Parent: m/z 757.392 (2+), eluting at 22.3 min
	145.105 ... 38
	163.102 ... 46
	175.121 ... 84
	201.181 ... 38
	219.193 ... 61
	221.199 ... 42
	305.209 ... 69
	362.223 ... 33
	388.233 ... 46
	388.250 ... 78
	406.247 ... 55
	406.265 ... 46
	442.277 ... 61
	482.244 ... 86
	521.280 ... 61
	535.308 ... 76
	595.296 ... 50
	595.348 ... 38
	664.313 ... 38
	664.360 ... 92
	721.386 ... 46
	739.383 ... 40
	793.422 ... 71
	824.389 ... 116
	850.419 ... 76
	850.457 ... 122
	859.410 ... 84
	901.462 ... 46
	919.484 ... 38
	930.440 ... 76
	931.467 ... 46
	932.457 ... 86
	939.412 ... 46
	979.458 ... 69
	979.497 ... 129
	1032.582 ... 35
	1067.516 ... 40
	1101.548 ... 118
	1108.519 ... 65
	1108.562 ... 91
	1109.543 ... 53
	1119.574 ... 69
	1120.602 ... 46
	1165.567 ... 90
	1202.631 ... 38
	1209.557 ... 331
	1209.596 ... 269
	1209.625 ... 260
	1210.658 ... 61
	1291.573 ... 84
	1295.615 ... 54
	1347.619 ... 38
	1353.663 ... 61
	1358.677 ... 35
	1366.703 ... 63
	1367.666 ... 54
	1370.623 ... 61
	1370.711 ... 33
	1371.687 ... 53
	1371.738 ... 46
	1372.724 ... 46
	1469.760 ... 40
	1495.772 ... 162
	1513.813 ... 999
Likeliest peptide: (itraq8)-TEEGPTLSYGR
Match confidence: fairly high, 90%
Theoretical neutral mass: 1512.7727 Da
Cleavages seen: 8 of 10
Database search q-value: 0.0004
Observed mass: 1512.769 Da
Fragment ions:
	145.105 ... 38 = ?
	163.102 ... 46 = ?
	175.121 ... 84 = y(1)
	201.181 ... 38 = ?
	219.193 ... 61 = ?
	221.199 ... 42 = ?
	305.209 ... 69 = ?
	362.223 ... 33 = ?
	388.233 ... 46 = ?
	388.250 ... 78 = ?
	406.247 ... 55 = ?
	406.265 ... 46 = b(1)
	442.277 ... 61 = ?
	482.244 ... 86 = y(4)
	521.280 ... 61 = ?
	535.308 ... 76 = b(2)
	595.296 ... 50 = ?
	595.348 ... 38 = ?
	664.313 ... 38 = ?
	664.360 ... 92 = b(3)
	721.386 ... 46 = b(4)
	739.383 ... 40 = ?
	793.422 ... 71 = y(7)
	824.389 ... 116 = ?
	850.419 ... 76 = ?
	850.457 ... 122 = y(8)
	859.410 ... 84 = ?
	901.462 ... 46 = b(6)-18
	919.484 ... 38 = b(6)
	930.440 ... 76 = ?
	931.467 ... 46 = ?
	932.457 ... 86 = ?
	939.412 ... 46 = ?
	979.458 ... 69 = ?
	979.497 ... 129 = y(9)
	1032.582 ... 35 = b(7)
	1067.516 ... 40 = ?
	1101.548 ... 118 = ?
	1108.519 ... 65 = y(10)
	1108.562 ... 91 = ?
	1109.543 ... 53 = ?
	1119.574 ... 69 = b(8)
	1120.602 ... 46 = ?
	1165.567 ... 90 = ?
	1202.631 ... 38 = ?
	1209.557 ... 331 = ?
	1209.596 ... 269 = ?
	1209.625 ... 260 = ?
	1210.658 ... 61 = ?
	1291.573 ... 84 = ?
	1295.615 ... 54 = ?
	1347.619 ... 38 = ?
	1353.663 ... 61 = ?
	1358.677 ... 35 = ?
	1366.703 ... 63 = ?
	1367.666 ... 54 = ?
	1370.623 ... 61 = ?
	1370.711 ... 33 = ?
	1371.687 ... 53 = ?
	1371.738 ... 46 = ?
	1372.724 ... 46 = ?
	1469.760 ... 40 = ?
	1495.772 ... 162 = ?
	1513.813 ... 999 = ?

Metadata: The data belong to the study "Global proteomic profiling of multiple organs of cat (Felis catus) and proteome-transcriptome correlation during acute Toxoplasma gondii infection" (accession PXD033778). The sample derives from Felis catus. Experimental condition: time: 7 days post-infection. Proteins were proteolysed with trypsin. Instrument | TripleTOF 5600.